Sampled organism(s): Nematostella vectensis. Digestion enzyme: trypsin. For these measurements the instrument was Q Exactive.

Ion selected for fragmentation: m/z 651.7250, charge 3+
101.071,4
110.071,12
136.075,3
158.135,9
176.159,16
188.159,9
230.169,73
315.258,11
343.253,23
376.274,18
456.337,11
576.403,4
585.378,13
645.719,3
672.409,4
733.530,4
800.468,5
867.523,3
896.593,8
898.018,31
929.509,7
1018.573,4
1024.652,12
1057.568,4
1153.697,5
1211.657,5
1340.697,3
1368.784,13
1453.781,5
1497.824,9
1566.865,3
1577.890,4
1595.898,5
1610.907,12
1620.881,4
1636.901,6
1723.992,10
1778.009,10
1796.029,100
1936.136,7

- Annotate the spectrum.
  m/z 376.274: y1 +K(tmt)
m/z 733.530: y2 +K(tmt)
m/z 896.593: y3 +Y
m/z 1024.652: y4 +Q
m/z 1153.697: y5 +E
m/z 1368.784: y7 +SQ
m/z 1497.824: y8 +E
m/z 1610.907: y9 +L
m/z 343.253: b1 +(tmt)-L
m/z 456.337: b2 +L
m/z 585.378: b3 +E
m/z 672.409: b4 +S
m/z 800.468: b5 +Q
m/z 929.509: b6 +E
m/z 1057.568: b7 +Q
m/z 1577.890: b9 +YK(tmt)
m/z 315.258: a1
m/z 645.719: parent-H2O³⁺
m/z 101.071: imm. Q
m/z 136.075: imm. Y
m/z 230.169: tag ion

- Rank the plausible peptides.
  * (tmt)-LLESQEQYK(tmt)K(tmt), 99%

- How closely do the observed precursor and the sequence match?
  The mass error is -1.0 ppm, as the calculated m/z is 651.7256.

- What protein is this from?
  EF-hand domain-containing protein (NEMVEDRAFT_v1g153193, A8DV03), residues 6 to 15.

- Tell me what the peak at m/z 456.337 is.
  mz=456.337; ion=b2; description=the first 2 residues (LL), charge 1+